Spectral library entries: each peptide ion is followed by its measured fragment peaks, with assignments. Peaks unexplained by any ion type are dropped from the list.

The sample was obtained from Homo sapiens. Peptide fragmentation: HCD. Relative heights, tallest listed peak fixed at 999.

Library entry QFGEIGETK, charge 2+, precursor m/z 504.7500
- [120.081, 302] = immonium F
- [129.102, 896] = y1-H2O+
- [130.086, 229] = y1-NH3+
- [147.113, 359] = y1+
- [230.150, 135] = y2-H2O+
- [248.139, 204] = a2+
- [248.160, 620] = y2+
- [258.123, 141] = b2-H2O+
- [259.107, 276] = b2-NH3+
- [300.155, 97] = int. GEI
- [316.130, 127] = b3-NH3+
- [334.139, 173] = int. FGE
- [434.224, 804] = y4+
- [444.188, 167] = b4-H2O+
- [445.175, 143] = b4-NH3+
- [495.748, 999] = parent-H2O++
- [547.310, 689] = y5+
- [614.292, 117] = b6-H2O+
- [733.371, 686] = y7+
- [743.337, 302] = b7-H2O+
Chance of being right: 90%

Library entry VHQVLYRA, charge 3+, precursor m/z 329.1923
- [72.082, 478] = immonium V
- [84.045, 30] = immonium Q-NH3
- [86.097, 999] = immonium L/I
- [90.056, 29] = y1+
- [101.072, 23] = immonium Q
- [110.072, 93] = immonium H
- [136.076, 142] = immonium Y
- [185.165, 17] = int. VL-CO
- [209.140, 10] = a2+
- [213.160, 18] = int. VL
- [229.130, 74] = y2-NH3+
- [237.135, 396] = b2+
- [246.157, 71] = y2+
- [266.124, 35] = int. HQ
- [320.172, 119] = int. YR
- [337.200, 59] = a3+
- [347.183, 34] = b3-H2O+
- [348.168, 32] = b3-NH3+
- [365.194, 588] = b3+
- [392.194, 37] = y3-NH3+
- [409.220, 928] = y3+
- [436.268, 39] = a4+
- [443.748, 22] = y7++
- [447.236, 47] = b4-NH3+
- [464.262, 229] = b4+
- [522.304, 205] = y4+
- [621.371, 17] = y5+
- [749.430, 10] = y6+
Chance of being right: 99%

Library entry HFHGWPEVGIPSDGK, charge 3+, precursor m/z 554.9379
- [120.080, 90] = immonium F
- [129.102, 80] = y1-H2O+
- [147.113, 57] = y1+
- [204.134, 104] = y2+
- [252.127, 75] = y5++
- [268.165, 316] = int. GIP
- [300.120, 56] = int. PSD
- [326.172, 170] = int. PEV
- [333.150, 233] = b5++
- [381.676, 95] = b6++
- [404.184, 73] = b3-H2O+
- [446.199, 482] = b7++
- [495.732, 260] = b8++
- [499.761, 778] = y10++
- [503.246, 999] = y5+
- [524.243, 363] = b9++
- [524.749, 391] = b9++ isotope
- [580.782, 97] = b10++
- [637.296, 186] = a5+
- [665.294, 820] = b5+
- [673.351, 720] = y7+
- [772.416, 360] = y8+
- [901.455, 64] = y9+
- [902.453, 66] = y9+ isotope
- [998.503, 188] = y10+
- [1047.473, 172] = b9+
Chance of being right: 99%

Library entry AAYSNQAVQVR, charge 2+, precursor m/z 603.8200
- [115.088, 38] = a2+
- [136.077, 999] = immonium Y
- [143.082, 82] = b2+
- [175.121, 101] = y1+
- [251.104, 78] = int. YS
- [274.190, 80] = y2+
- [402.249, 299] = y3+
- [501.318, 252] = y4+
- [572.358, 593] = y5+
- [700.414, 320] = y6+
- [797.434, 82] = y7-NH3+
- [814.456, 414] = y7+
- [901.493, 816] = y8+
- [1064.547, 230] = y9+
Chance of being right: 99%

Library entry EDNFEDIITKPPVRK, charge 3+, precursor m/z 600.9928
- [120.082, 253] = immonium F
- [129.103, 235] = y1-H2O+
- [201.124, 36] = int. DI-CO
- [217.083, 67] = a2+
- [227.067, 217] = b2-H2O+
- [229.120, 38] = int. DI
- [230.079, 34] = int. DN
- [230.151, 173] = int. TK
- [245.077, 132] = b2+
- [298.699, 137] = y5++
- [341.111, 399] = b3-H2O+
- [358.163, 91] = int. EDI
- [359.122, 37] = b3+
- [392.148, 34] = int. FED
- [443.255, 124] = int. DIIT
- [469.816, 156] = y8++
- [488.182, 72] = b4-H2O+
- [499.338, 113] = y4+
- [506.188, 33] = b4+
- [526.356, 139] = y9++
- [583.871, 346] = y10++
- [596.392, 999] = y5+
- [639.389, 159] = y11-H2O++
- [648.391, 595] = y11++
- [721.927, 274] = y12++
- [724.488, 98] = y6+
- [778.947, 150] = y13++
- [825.533, 224] = y7+
- [836.459, 111] = y14++
- [938.627, 98] = y8+
Chance of being right: 99%